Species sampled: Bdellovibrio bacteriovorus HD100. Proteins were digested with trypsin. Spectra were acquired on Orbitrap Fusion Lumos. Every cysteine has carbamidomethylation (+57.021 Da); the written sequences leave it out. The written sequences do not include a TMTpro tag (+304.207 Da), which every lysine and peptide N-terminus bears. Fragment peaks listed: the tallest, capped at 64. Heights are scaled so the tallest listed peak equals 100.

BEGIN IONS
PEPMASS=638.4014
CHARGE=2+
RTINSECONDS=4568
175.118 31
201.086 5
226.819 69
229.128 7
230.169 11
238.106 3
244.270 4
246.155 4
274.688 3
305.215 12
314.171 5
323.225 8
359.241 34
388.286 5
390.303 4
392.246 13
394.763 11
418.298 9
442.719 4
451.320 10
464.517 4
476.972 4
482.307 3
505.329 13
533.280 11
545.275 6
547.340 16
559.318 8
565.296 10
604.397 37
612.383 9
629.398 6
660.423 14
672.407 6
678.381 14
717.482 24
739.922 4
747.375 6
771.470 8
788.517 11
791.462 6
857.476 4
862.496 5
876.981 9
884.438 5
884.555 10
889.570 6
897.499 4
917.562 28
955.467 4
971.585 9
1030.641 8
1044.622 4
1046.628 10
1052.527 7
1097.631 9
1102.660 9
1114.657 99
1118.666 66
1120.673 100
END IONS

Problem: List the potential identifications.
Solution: SLVIAELAR
Conf.: 99%

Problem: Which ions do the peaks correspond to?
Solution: 175.118 is y(1); 246.155 is y(2); 359.241 is y(3); 559.318 is y(5); 672.407 is y(6); 771.470 is y(7); 884.555 is y(8); 392.246 is b(1); 505.329 is b(2); 604.397 is b(3); 717.482 is b(4); 788.517 is b(5); 917.562 is b(6); 1030.641 is b(7); 229.128 is y(2)-NH3; 889.570 is a(6); 629.398 is p-H2O²⁺; 314.171 is int. IAE; 305.215 is tag ion
Probably mixed in: MELIAPAHVDNPFR [z=3] - 533.280 is y(4); 565.296 is b(2); 678.381 is b(3); 747.375 is y(6); 791.462 is b(4); 862.496 is b(5); 884.438 is y(7); 955.467 is y(8); 1052.527 is y(9)